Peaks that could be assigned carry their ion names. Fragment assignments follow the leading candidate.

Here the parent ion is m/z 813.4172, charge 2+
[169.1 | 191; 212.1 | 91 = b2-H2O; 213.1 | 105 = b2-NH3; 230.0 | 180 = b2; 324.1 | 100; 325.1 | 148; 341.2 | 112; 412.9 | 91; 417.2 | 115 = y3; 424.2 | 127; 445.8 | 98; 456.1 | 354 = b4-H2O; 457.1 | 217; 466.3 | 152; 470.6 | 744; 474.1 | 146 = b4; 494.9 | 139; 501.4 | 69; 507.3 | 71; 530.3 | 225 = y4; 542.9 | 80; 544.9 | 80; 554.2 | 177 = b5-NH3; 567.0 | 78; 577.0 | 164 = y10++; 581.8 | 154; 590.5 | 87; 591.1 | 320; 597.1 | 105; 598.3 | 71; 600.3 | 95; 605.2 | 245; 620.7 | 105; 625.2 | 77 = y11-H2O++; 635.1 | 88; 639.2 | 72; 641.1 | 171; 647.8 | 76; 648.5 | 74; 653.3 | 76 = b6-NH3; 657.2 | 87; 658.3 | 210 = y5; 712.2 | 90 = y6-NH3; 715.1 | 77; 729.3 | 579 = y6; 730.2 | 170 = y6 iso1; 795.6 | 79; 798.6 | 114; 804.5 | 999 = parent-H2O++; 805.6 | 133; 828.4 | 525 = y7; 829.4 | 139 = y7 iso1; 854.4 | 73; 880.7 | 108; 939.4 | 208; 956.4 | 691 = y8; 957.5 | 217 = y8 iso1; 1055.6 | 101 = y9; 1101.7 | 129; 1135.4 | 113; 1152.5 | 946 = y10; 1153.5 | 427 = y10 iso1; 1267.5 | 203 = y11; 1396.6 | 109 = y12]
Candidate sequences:
1. QTEDPVQVAQLNQR, probability 99%
Modified residues: none | Elemental formula: C67H112N22O25 | Calculated monoisotopic mass: 1624.8169 Da | Error: +1.8 ppm | Bond coverage: 10 of 13 | Species: Filifactor alocis | Precursor neutral mass: 1624.820 Da | Residues whose order the peaks leave open: Q1-T2, N12-R14

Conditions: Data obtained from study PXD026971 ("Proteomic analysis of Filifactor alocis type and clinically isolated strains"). Organism(s): Filifactor alocis. Sample details: material: cells; medium: fastidious anaerobe agar; time: 3 days; extract: tryptic digest (PreOmics iST). Protein cleavage by trypsin. Spectra were acquired by HCD fragmentation; the instrument was Orbitrap Fusion. Fragment tolerance: 0.5 m/z.